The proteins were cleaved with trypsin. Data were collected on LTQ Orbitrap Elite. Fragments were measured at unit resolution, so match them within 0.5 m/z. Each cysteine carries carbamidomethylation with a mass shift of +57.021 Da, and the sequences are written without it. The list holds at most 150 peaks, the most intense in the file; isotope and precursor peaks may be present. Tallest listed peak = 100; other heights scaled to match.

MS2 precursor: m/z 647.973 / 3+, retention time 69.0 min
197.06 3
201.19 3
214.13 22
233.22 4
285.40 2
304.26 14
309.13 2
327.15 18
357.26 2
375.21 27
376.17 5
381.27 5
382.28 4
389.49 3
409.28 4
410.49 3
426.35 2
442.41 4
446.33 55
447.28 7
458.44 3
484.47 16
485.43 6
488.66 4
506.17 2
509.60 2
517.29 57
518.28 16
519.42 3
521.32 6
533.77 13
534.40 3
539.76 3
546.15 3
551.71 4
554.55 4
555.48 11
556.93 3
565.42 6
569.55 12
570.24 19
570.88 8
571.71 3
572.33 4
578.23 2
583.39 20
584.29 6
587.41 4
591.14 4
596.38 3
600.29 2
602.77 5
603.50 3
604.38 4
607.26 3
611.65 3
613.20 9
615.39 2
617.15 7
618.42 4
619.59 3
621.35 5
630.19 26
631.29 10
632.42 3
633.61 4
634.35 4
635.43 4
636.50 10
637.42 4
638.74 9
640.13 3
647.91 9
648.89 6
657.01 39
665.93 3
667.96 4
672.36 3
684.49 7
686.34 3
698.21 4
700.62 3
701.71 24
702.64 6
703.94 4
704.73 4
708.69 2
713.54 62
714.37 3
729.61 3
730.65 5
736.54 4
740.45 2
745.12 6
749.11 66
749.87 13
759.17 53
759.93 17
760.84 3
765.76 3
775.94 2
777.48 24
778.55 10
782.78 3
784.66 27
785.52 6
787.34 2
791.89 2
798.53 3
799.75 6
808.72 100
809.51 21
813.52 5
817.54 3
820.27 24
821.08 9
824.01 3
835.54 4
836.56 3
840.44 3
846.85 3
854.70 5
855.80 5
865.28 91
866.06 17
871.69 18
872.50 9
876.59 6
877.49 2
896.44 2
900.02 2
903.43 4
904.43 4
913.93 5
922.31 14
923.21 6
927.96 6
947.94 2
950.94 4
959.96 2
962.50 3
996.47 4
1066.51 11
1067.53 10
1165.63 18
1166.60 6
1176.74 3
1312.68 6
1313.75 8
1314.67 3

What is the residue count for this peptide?
18 residues in total.

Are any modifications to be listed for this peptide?
No modifications to list.

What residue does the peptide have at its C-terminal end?
Residue: arginine (R).

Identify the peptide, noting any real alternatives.
AEFGDTDVCAVFLAAAER
Confidence in the match: 99%

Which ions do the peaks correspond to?
749.11 b14++, 713.54 b13++, 517.29 y5+, 446.33 y4+, 657.01 b12++, 784.66 b15++, 375.21 y3+, 820.27 b16++, 777.48 y7+, 583.39 b11++, 871.69 y16++, 1165.63 b11+, 518.28 y5+ isotope, 304.26 y2+, 533.77 b10++, 1066.51 b10+, 778.55 y7+ isotope, 447.28 y4+ isotope, 1312.68 b12+, 1166.60 b11+ isotope, 876.59 y8+, 376.17 y3+ isotope, 621.35 b6+, 201.19 b2+, 357.26 y3-H2O+, 877.49 y8+ isotope